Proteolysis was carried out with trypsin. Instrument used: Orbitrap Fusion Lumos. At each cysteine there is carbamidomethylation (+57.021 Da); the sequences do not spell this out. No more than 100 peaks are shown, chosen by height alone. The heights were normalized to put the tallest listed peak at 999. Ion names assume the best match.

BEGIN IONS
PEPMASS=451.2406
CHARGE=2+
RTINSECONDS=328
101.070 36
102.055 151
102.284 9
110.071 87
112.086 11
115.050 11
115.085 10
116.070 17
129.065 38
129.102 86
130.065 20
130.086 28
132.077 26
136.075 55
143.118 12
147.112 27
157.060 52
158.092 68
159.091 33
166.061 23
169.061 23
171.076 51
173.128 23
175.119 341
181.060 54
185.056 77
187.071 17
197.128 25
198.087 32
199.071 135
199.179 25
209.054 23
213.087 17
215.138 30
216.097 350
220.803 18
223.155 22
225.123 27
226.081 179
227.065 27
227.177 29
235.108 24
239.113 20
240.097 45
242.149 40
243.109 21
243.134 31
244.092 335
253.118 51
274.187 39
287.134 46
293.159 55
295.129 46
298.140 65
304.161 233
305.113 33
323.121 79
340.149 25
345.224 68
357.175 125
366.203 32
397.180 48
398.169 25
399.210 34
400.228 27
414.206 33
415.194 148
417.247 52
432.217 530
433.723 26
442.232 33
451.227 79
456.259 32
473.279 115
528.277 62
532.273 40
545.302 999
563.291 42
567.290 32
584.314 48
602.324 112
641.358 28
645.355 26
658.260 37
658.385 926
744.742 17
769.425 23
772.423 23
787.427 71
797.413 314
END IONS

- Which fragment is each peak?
  175.12 (y1), 304.16 (y2), 432.22 (y3), 545.30 (y4), 658.39 (y5), 787.43 (y6), 244.09 (b2), 357.18 (b3), 158.09 (y1-NH3), 287.13 (y2-NH3), 414.21 (y3-H2O), 415.19 (y3-NH3), 528.28 (y4-NH3), 641.36 (y5-NH3), 226.08 (b2-H2O), 227.07 (b2-NH3), 340.15 (b3-NH3), 216.10 (a2), 442.23 (precursor-H2O(2+)), 215.14 (internal-EL-CO), 225.12 (internal-EL-H2O), 242.15 (internal-LQ), 243.13 (internal-EL), 101.07 (imm(Q)), 102.06 (imm(E)), 112.09 (imm(R-NH3))

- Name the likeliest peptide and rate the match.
  NELLQER, 90%; or NELIQER, 10%
These differ only by I and L, which have the same mass.

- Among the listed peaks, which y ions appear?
  y1, y2, y3, y4, y5 and y6.